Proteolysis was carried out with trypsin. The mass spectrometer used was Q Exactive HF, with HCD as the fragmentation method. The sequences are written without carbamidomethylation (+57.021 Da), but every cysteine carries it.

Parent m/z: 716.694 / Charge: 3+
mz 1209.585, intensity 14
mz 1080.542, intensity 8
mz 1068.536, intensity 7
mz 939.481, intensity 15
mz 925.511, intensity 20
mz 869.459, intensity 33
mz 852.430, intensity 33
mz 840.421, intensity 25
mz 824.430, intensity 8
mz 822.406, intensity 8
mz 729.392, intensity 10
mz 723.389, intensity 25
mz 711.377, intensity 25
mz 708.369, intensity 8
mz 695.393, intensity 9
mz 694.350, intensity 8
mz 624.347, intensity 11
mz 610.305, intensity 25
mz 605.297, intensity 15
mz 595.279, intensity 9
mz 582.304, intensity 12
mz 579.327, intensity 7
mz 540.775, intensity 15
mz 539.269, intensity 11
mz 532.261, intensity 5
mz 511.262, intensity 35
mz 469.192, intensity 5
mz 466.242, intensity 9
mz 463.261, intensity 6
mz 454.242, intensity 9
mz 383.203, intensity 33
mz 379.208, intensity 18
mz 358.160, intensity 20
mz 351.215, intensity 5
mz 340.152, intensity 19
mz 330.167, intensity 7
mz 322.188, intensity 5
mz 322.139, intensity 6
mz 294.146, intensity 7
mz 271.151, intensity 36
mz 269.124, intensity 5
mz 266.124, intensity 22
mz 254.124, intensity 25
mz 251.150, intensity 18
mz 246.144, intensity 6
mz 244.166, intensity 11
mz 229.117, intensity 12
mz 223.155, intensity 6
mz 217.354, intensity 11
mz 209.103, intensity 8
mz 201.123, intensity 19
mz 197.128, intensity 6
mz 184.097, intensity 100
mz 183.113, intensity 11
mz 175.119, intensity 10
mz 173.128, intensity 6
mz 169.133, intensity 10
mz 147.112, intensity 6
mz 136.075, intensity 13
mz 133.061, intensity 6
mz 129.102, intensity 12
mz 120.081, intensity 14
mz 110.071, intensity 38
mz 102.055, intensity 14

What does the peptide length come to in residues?
Residue count: 19.

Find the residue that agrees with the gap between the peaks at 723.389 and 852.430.
A difference of 129.041 is observed; it matches glutamate (E), residue mass 129.043.

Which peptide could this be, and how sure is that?
NRPGNALEK(+100.02)EVESIGAHLN [probable]

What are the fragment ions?
133.061 = y1 +N | 246.144 = y2 +L | 383.203 = y3 +H | 454.242 = y4 +A | 511.262 = y5 +G | 624.347 = y6 +I | 711.377 = y7 +S | 840.421 = y8 +E | 939.481 = y9 +V | 1068.536 = y10 +E | 271.151 = b2 +NR | 539.269 = b5 +PGN | 610.305 = b6 +A | 723.389 = b7 +L | 852.430 = b8 +E | 1080.542 = b9 +K(+100.02) | 540.775 = b9++ | 1209.585 = b10 +E | 605.297 = b10++ | 229.117 = y2-NH3 | 694.350 = y7-NH3 | 822.406 = y8-H2O | 254.124 = b2-NH3 | 532.261 = b9-NH3++ | 695.393 = a7 | 173.128 = int(SI-CO) | 183.113 = int(SI-H2O) | 201.123 = int(SI) | 209.103 = int(AH) | 223.155 = int(HL-CO) | 251.150 = int(HL) | 266.124 = int(GAH) | 269.124 = int(PGN) | 322.188 = int(AHL) | 330.167 = int(ESI) | 340.152 = int(EK(+100.02)-H2O) | 358.160 = int(EK(+100.02)) | 379.208 = int(IGAH) | 102.055 = Imm-E | 110.071 = Imm-H

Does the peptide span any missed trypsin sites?
Zero missed sites.

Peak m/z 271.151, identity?
You are looking at b2 at m/z 271.151, which corresponds to the first 2 residues (NR), charge 1+.

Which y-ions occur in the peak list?
y1, y2, y3, y4, y5, y6, y7, y8, y9 and y10.

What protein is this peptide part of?
Cytochrome b-c1 complex subunit 1, mitochondrial (Uqcrc1, Q9CZ13), residues 103 to 121.